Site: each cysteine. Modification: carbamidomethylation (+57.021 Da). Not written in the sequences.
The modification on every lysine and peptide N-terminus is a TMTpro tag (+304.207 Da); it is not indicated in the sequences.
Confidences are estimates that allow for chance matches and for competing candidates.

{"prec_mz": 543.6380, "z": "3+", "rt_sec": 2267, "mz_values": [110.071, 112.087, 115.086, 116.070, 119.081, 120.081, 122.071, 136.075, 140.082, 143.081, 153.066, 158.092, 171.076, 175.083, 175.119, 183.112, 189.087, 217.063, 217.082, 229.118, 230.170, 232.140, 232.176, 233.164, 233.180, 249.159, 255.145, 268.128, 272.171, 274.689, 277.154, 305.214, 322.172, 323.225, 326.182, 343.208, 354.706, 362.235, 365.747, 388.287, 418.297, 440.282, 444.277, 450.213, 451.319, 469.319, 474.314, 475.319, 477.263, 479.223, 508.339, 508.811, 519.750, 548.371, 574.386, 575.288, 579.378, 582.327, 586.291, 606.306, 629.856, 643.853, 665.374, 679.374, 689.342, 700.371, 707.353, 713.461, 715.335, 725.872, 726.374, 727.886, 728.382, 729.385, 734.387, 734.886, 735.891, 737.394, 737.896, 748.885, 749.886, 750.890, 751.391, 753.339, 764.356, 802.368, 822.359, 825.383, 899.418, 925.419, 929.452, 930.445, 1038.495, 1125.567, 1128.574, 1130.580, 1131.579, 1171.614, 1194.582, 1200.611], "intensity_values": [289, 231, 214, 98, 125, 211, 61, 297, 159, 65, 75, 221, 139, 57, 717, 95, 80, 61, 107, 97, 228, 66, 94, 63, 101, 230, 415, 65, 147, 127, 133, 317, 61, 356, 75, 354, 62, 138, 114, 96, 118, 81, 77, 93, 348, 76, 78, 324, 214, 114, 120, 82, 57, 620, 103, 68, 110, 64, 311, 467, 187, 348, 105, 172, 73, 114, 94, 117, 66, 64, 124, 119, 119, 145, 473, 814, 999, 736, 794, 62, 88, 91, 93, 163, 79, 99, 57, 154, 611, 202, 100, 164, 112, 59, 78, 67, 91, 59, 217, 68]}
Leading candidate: LGVRPSQ[Deamidated]GGEAPR (firm, 99%)
Modified residues: deamidation on Q7; Formula: C63[13C]7H118N20[15N]2O22; Calculated mass: 1627.8967 Da; Bond coverage: 10 of 12; Observed mass: 1627.892 Da; Residues the ladder does not order: G8-E10
Annotation: 112.087: imm. R-17, 158.092: y1-17, 175.119: y1, 255.145: y2-17, 272.171: y2, 305.214: whole tag, 326.182: y3-17, 343.208: y3, 365.747: b4(2+), 418.297: b1, 450.213: y9(2+), 475.319: b2, 519.750: y10-17(2+), 574.386: b3, 586.291: y6, 606.306: y12(2+), 643.853: b10(2+), 679.374: b11(2+), 713.461: b4-17, 715.335: y7, 802.368: y8, 899.418: y9, 1038.495: y10-17, 1194.582: y12-17

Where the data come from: Species of origin: Homo sapiens. The peptides come from proteins digested with trypsin. Fragmentation by HCD; spectra measured on Orbitrap Exploris 480.